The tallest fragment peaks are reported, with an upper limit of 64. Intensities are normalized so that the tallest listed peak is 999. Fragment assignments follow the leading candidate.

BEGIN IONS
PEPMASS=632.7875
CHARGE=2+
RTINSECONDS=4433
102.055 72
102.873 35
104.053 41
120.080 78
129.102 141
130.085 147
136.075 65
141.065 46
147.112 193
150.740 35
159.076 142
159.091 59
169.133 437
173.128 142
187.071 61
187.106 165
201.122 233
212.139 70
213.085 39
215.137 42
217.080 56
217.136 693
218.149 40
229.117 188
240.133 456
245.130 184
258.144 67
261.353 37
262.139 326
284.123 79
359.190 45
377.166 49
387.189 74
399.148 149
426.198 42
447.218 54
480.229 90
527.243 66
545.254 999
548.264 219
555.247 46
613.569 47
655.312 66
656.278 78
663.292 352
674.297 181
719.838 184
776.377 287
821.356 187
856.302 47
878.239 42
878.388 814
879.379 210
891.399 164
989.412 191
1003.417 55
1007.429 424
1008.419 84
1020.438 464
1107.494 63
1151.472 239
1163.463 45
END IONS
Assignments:
- y5, 545.254
- y8, 878.388
- b3-H2O, 240.133
- y9, 1007.429
- y2, 262.139
- int TV, 201.122
- y1, 147.112
- y9-H2O, 989.412
- int VE, 229.117
- y7, 821.356
- y6, 674.297
- int PADN[Deamidated], 399.148
- y1-NH3, 130.085
- b2, 159.076
- int TV-CO, 173.128
- y1-H2O, 129.102
- int PAD, 284.123
- imm F, 120.080
- y6-H2O, 656.278
- b4, 387.189
- imm E, 102.055
- b3, 258.144
- y5-H2O, 527.243
- int EG, 187.071
- b10, 1003.417
- y3, 377.166
- b2-H2O, 141.065
- a4, 359.190
- b5-H2O, 426.198
Peptide matches:
1. GTVEGFEPADN[Deamidated]K (99%)
Molecular formula: C54H81N13O22
Theoretical neutral mass: 1263.5619 Da
Error: -1.2 ppm
Cleavages seen: 9 of 11
From protein: Signal recognition particle 14 kDa protein (SRP14, P37108)
Residues: 44-55
Observed mass: 1263.560 Da
Stretches of unproven order: G1-T2, P8-A9

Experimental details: In terms of species, the sample is from Homo sapiens. Sample details: material: colorectal tissue, microdissected cells (FFPE); clinical group: normal mucosa. The proteins were cleaved with trypsin. Fragmentation = HCD.